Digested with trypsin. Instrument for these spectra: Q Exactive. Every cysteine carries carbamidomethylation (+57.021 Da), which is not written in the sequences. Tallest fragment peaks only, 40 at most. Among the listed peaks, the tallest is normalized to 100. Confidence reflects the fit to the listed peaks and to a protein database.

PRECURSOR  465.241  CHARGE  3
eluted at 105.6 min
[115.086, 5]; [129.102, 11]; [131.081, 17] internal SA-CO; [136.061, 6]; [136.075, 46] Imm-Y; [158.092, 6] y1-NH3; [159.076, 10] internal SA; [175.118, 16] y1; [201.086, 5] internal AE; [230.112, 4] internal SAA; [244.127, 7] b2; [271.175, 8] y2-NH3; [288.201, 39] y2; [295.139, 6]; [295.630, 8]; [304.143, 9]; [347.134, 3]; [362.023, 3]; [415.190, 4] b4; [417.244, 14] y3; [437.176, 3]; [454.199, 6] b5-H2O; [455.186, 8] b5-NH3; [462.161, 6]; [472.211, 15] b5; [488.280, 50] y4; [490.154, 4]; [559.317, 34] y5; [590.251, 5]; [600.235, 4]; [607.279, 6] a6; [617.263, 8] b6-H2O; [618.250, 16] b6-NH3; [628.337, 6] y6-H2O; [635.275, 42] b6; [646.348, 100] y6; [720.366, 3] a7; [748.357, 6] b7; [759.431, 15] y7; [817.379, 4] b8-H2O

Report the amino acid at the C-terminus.
Arginine (R)

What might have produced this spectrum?
1) KDGNGYISAAELR (prob. 99%)

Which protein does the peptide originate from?
Calmodulin-1 (Calm1, P0DP29, Rattus norvegicus), residues 95 to 107 (not unique: other genes encoding it, 7).

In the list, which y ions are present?
y1, y2, y3, y4, y5, y6 and y7.